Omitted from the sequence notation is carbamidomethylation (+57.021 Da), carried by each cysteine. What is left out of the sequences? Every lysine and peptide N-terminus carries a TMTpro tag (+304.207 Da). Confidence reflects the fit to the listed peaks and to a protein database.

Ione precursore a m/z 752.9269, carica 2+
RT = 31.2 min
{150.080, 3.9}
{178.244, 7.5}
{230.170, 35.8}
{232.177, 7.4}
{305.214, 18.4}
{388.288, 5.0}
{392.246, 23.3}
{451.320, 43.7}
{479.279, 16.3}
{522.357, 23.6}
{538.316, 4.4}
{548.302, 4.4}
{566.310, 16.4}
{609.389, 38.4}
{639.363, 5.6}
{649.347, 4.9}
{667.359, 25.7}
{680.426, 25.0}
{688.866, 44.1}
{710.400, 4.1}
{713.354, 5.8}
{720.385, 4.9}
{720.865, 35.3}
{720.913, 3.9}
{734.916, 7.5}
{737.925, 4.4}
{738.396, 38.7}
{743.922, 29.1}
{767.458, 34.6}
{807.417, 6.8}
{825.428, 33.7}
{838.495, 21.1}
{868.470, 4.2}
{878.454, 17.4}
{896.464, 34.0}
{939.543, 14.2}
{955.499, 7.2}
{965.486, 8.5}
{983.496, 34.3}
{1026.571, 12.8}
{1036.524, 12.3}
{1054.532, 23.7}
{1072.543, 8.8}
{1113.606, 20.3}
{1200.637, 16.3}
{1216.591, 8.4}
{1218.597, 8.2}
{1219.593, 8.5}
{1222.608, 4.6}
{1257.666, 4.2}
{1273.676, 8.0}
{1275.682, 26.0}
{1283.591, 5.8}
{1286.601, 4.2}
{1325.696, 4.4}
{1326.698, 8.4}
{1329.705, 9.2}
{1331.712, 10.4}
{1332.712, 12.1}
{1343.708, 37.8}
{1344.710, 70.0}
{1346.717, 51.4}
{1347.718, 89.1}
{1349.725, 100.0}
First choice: SSSTASASAK
Reliability: 99%
Modifications: only the fixed ones | Chemical formula: C50[13C]14H111N13[15N]4O23 | Precursor mass error: +0.2 ppm | Explained intensity: 48% | Cleavages seen: 9 of 9 | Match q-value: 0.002 | Protein: Hydroxyacyl-coenzyme A dehydrogenase, mitochondrial (HADH, Q16836) | Measured neutral mass: 1503.839 Da | Specificity: one end was not made by the enzyme | Stretches of unproven order: none
What each peak is: [(305.214, "cleaved tag"), (392.246, "b1"), (451.320, "y1"), (479.279, "b2"), (522.357, "y2"), (538.316, "a3"), (548.302, "b3-H2O"), (566.310, "b3"), (609.389, "y3"), (639.363, "a4"), (649.347, "b4-H2O"), (667.359, "b4"), (680.426, "y4"), (710.400, "a5"), (720.385, "b5-H2O"), (738.396, "b5"), (743.922, "prec-H2O(2+)"), (767.458, "y5"), (807.417, "b6-H2O"), (825.428, "b6"), (838.495, "y6"), (868.470, "a7"), (878.454, "b7-H2O"), (896.464, "b7"), (939.543, "y7"), (955.499, "a8"), (965.486, "b8-H2O"), (983.496, "b8"), (1026.571, "y8"), (1036.524, "b9-H2O"), (1054.532, "b9"), (1113.606, "y9")]

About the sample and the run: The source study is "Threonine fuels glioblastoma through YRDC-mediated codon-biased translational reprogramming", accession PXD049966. Origin (species): Homo sapiens. Experimental condition: strain: GSC456; material: glioblastoma stem cells; health: glioblastoma; fraction: 04. Digestion: trypsin. Mass spectrometer: Orbitrap Fusion Lumos. Fragmentation method: HCD.